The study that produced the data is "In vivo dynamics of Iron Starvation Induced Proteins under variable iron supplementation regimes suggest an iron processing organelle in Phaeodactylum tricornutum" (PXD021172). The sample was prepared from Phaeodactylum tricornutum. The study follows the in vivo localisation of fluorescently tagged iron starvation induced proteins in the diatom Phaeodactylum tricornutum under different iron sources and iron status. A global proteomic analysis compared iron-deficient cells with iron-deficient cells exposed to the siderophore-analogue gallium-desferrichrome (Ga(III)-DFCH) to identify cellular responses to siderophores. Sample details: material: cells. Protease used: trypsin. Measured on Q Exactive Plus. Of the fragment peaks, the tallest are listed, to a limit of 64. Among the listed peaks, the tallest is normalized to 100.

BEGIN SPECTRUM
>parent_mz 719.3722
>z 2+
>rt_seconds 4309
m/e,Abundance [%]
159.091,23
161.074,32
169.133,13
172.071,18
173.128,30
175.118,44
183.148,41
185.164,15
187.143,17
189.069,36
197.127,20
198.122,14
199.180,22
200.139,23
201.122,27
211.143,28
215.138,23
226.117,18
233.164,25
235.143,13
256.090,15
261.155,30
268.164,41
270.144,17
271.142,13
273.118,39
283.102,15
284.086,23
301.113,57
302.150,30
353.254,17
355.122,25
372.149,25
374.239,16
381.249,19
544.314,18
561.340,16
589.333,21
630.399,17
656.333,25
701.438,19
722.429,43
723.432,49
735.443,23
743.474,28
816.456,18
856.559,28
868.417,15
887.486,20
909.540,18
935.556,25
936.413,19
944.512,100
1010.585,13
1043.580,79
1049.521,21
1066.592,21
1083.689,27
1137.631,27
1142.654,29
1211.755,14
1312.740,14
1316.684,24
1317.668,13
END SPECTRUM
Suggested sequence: NE(cam)AMTVFTLLNK, 0.55; else (cam)-NEAMTVFTLLNK, 0.25
These differ only in where the modification sits.
Neutral mass: 1436.730 Da
Assigned peaks (top candidate):
* 261.155 = y2+
* 273.118 = a2+
* 283.102 = b2-H2O+
* 284.086 = b2-NH3+
* 301.113 = b2+
* 355.122 = b3-NH3+
* 372.149 = b3+
* 374.239 = y3+
* 735.443 = y6+
* 935.556 = y8+
* 1066.592 = y9+
* 1137.631 = y10+